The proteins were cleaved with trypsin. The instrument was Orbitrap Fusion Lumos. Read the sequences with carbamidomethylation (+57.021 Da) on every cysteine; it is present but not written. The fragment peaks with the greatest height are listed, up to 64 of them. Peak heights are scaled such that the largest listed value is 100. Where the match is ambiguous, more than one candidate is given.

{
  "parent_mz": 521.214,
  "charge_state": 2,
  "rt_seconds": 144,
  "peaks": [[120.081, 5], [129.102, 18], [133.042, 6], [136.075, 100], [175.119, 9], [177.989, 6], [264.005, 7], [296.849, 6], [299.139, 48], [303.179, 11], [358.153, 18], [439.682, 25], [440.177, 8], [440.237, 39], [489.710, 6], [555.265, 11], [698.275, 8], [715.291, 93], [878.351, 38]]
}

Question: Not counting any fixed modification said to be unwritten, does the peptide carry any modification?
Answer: The answer is no.

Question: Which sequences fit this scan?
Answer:
1) YYCDHQR, 99%

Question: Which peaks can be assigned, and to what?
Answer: imm C(cam) = 133.042, imm Y = 136.075, y1+ = 175.119, a2+ = 299.139, y2+ = 303.179, y5++ = 358.153, y6++ = 439.682, y3+ = 440.237, y4+ = 555.265, y5-NH3+ = 698.275, y5+ = 715.291, y6+ = 878.351

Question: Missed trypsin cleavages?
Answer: No, none.